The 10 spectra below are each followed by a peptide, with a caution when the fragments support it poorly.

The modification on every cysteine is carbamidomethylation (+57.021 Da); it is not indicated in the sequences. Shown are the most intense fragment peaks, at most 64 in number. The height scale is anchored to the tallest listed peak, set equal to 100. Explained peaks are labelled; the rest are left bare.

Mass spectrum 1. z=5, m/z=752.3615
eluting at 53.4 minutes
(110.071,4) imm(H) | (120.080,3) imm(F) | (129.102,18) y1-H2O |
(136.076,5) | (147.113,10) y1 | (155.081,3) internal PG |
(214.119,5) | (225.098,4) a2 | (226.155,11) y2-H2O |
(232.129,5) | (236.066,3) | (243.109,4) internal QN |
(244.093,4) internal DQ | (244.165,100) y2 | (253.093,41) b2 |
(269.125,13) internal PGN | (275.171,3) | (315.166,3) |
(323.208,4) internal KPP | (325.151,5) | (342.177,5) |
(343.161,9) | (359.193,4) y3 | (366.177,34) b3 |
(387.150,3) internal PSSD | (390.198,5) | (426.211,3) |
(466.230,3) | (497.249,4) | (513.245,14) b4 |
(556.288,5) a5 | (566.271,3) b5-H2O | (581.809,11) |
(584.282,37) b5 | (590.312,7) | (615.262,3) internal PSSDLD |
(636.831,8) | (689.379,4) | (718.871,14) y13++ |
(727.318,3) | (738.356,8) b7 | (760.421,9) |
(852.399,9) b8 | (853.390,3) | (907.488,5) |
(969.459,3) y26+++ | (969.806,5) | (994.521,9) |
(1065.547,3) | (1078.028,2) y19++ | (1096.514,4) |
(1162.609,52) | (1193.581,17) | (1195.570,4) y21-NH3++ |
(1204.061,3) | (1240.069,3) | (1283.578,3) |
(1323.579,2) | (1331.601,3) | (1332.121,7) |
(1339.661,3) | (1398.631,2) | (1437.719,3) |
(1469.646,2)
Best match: DHIFAPGNPSSDLDHTWTN[+0.9840]SKPPKEDQNGLVDPK
Match confidence: tentative, 50%
Other candidates: DHIFAPGNPSSDLDHTWTNSKPPKEDQN[+0.9840]GLVDPK (doubtful, 30%)
Too few site-determining ions to place the modification firmly.
Neutral mass: 3756.771 Da

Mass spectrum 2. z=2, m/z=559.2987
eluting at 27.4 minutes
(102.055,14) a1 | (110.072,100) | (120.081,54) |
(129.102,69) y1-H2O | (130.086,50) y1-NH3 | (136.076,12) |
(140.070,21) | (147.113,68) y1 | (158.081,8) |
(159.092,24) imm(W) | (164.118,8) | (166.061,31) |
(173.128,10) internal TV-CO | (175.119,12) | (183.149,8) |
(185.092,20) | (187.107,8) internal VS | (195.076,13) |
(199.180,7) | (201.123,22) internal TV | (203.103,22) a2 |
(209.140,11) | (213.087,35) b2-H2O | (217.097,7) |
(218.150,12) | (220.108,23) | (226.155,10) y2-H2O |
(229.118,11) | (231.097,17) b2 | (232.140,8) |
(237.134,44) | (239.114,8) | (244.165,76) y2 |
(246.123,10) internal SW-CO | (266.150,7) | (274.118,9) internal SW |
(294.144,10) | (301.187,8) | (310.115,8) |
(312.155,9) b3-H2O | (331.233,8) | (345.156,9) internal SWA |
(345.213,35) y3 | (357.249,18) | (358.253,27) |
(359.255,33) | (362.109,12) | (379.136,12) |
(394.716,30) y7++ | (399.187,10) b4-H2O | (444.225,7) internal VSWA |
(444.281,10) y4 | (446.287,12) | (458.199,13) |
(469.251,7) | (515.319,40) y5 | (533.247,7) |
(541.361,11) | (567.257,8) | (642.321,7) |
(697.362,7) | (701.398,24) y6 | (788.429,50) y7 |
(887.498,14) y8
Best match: Q[+0.9840]TVSWAVTPK
Match confidence: confident, 99%
Neutral mass: 1116.583 Da
Residues whose order the peaks leave open: Q1-T2

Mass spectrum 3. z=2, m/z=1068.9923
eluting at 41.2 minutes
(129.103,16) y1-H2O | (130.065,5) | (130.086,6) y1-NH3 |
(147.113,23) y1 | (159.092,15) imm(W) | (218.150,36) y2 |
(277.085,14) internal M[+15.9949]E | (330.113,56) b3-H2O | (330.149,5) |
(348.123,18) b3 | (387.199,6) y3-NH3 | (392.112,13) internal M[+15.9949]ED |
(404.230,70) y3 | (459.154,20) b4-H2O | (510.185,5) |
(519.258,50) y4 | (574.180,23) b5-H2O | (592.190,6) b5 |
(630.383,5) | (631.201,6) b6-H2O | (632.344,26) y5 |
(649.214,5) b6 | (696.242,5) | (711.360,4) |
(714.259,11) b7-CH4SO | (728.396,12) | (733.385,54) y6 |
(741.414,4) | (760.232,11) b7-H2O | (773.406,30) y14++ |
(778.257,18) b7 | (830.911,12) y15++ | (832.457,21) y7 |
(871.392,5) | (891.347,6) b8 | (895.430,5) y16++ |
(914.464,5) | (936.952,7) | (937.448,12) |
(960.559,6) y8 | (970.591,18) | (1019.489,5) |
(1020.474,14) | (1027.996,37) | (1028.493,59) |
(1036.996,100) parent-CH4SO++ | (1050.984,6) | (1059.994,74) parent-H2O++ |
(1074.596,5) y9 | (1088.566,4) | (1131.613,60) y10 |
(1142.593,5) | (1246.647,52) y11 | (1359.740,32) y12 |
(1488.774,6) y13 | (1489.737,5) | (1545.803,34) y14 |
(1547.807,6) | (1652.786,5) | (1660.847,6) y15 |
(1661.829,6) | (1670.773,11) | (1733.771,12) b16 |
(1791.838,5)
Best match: EAM[+15.9949]EDGEIDGNKVTLDWAK
Match confidence: confident, 99%
Neutral mass: 2135.970 Da
Residues whose order the peaks leave open: E1-M3

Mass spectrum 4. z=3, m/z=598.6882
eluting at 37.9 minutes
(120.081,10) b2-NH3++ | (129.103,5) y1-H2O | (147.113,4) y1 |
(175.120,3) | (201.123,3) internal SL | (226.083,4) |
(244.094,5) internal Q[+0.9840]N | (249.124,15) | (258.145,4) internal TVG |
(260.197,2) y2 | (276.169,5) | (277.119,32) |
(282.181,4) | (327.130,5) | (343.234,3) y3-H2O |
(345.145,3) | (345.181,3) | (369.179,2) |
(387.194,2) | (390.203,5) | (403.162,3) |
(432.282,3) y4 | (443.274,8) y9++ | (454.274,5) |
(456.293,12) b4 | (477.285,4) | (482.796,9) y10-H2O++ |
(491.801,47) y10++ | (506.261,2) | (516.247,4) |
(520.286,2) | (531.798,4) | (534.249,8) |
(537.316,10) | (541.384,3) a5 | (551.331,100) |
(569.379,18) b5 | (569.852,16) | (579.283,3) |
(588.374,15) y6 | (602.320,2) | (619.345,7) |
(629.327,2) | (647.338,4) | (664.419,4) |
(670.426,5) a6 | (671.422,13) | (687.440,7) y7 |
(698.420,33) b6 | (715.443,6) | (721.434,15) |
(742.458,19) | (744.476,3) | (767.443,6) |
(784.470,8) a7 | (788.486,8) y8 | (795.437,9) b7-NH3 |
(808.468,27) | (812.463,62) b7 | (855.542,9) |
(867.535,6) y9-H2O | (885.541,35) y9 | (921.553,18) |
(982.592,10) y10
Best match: RVSLLQ[+0.9840]NPPTVGVATLK
Match confidence: fairly confident, 95%
Neutral mass: 1793.043 Da
Residues whose order the peaks leave open: R1-L4, G12-V13, A14-T15

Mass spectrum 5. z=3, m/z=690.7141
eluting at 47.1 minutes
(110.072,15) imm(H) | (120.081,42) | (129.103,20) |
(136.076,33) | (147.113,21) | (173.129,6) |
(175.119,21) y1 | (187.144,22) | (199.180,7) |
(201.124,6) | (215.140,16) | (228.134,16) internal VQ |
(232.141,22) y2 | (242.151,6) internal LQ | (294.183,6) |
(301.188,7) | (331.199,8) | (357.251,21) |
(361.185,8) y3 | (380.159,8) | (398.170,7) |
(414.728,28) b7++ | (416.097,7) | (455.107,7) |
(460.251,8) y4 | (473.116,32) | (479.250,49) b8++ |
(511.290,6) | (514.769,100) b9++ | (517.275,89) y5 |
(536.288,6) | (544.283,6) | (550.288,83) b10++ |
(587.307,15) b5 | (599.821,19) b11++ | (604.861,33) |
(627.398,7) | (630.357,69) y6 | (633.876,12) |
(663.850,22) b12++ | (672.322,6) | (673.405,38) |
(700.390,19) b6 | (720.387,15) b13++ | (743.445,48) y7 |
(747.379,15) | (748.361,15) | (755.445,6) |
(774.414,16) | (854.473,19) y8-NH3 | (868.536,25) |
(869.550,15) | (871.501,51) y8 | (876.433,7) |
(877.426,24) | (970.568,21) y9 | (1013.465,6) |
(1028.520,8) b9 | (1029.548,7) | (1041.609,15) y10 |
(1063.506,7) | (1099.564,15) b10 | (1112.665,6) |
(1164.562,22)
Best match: HIHQALQEAAVQLLGVEGR via the M+1 peak
Match confidence: fairly confident, 90%
Neutral mass: 2069.120 Da (M+1 peak)
Residues whose order the peaks leave open: H1-A5

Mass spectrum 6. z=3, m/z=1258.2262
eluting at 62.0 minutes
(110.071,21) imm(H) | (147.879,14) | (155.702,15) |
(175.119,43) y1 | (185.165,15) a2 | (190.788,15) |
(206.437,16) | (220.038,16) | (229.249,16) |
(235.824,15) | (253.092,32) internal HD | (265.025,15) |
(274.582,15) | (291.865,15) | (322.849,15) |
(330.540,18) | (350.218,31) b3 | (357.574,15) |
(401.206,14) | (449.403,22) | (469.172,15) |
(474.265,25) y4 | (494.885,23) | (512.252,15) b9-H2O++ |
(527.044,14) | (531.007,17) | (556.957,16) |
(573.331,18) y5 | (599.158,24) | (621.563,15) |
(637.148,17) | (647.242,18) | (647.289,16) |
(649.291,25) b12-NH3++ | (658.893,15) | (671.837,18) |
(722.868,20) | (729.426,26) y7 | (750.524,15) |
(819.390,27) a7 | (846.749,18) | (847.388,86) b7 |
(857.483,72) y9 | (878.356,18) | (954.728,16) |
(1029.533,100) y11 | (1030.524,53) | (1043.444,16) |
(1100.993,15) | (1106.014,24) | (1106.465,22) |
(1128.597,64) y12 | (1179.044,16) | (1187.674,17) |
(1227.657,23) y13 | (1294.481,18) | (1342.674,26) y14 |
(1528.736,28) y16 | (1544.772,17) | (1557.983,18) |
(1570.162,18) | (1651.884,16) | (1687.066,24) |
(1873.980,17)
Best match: LVHDMNHPPSGEYFGQCGGCGEDVVGDGAGVVALDR via the M+1 peak
Match confidence: fairly confident, 90%
Neutral mass: 3771.657 Da (M+1 peak)
Residues whose order the peaks leave open: L1-H3, D4-H7, P8-C20, G21-E22, G26-D27, G28-A29, G30-V31, A33-D35

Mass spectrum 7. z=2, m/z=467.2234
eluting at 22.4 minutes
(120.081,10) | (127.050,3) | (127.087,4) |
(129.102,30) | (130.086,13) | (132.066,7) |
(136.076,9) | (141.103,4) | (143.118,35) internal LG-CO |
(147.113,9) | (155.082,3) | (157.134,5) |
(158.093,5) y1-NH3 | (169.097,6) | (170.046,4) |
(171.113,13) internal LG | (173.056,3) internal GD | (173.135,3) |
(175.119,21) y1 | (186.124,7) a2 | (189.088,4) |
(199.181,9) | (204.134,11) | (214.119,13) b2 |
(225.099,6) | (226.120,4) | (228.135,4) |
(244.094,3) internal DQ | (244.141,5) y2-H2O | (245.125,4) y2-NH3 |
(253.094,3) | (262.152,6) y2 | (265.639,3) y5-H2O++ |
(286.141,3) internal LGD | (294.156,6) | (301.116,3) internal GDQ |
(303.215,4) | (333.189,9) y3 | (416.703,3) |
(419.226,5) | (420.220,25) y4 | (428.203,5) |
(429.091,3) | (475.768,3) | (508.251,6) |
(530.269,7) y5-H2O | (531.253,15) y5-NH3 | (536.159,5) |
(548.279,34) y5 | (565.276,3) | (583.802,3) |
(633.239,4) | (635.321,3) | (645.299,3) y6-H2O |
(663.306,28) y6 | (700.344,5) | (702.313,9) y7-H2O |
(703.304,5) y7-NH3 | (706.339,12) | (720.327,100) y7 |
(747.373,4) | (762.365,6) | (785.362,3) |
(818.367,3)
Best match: [+43.0058]-GLGDQSASR
Match confidence: confident, 99%
Neutral mass: 932.432 Da
Residues whose order the peaks leave open: G1-L2

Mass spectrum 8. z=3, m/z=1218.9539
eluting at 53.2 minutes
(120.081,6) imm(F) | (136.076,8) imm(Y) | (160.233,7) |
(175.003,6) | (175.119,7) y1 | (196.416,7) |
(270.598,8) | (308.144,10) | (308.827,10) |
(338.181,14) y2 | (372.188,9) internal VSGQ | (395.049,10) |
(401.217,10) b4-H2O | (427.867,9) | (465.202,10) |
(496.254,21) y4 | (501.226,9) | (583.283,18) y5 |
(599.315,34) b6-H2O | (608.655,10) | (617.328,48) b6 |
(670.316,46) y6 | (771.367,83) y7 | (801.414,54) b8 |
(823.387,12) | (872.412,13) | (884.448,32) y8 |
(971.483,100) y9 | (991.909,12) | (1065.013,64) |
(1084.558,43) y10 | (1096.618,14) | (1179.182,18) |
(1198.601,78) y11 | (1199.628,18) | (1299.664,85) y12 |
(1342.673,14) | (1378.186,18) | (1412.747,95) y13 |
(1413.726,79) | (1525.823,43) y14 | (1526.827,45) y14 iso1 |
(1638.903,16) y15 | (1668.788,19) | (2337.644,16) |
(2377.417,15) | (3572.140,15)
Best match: LGTFPTPSPGSMVQDEVSGQLILTNLSLTSSGTYR via the M+1 peak
Match confidence: fairly confident, 90%
Neutral mass: 3653.840 Da (M+1 peak)
Residues whose order the peaks leave open: L1-T6, P7-S8, P9-Q20, G32-T33

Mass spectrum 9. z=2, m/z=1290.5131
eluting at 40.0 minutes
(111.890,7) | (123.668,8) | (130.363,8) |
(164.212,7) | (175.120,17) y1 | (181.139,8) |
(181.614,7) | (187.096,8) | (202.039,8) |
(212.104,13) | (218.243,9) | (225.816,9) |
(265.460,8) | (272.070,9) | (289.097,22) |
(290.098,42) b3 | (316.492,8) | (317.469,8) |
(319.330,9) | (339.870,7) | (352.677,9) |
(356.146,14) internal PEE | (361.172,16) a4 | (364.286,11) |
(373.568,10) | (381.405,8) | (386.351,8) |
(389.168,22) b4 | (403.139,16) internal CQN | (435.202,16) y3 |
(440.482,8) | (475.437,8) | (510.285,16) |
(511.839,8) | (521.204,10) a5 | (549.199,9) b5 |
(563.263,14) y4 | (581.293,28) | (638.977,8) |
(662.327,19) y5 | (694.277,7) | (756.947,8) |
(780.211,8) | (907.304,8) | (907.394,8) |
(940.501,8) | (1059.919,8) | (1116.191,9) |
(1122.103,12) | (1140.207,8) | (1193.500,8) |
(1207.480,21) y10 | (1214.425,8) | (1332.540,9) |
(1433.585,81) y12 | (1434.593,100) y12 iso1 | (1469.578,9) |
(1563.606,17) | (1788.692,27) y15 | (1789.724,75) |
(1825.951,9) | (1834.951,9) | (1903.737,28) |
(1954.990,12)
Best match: SSDVCQNPEEPEGEDEDVQMER via the M+1 peak
Match confidence: fairly confident, 90%
Neutral mass: 2579.012 Da (M+1 peak)
Residues whose order the peaks leave open: S1-D3, Q6-N7, P8-E10, P11-E12, G13-D17, M20-E21

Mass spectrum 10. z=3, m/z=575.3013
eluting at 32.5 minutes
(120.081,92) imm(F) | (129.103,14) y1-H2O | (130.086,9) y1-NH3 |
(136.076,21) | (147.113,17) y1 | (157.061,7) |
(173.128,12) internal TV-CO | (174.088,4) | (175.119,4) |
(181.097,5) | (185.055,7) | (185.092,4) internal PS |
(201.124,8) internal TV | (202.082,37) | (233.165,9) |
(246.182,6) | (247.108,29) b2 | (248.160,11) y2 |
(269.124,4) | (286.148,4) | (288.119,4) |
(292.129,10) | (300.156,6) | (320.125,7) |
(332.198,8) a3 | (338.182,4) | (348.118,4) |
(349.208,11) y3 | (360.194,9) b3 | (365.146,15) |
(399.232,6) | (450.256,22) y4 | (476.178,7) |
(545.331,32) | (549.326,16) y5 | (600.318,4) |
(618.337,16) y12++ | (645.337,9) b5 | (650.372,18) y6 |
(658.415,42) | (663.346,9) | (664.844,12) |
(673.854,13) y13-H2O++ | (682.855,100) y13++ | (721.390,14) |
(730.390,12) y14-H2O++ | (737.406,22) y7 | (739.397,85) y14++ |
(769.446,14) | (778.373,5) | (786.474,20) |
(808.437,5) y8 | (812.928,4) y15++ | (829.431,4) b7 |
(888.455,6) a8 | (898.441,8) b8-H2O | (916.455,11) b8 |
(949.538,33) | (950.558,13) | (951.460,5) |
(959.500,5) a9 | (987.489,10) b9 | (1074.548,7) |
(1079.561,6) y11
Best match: [+42.0106]-GFLERPSSASTVTTTK
Match confidence: confident, 99%
Neutral mass: 1722.882 Da
Residues whose order the peaks leave open: P6-S7

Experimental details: The sample derives from Homo sapiens. Enzyme used for proteolysis: trypsin. The spectra were recorded with HCD fragmentation.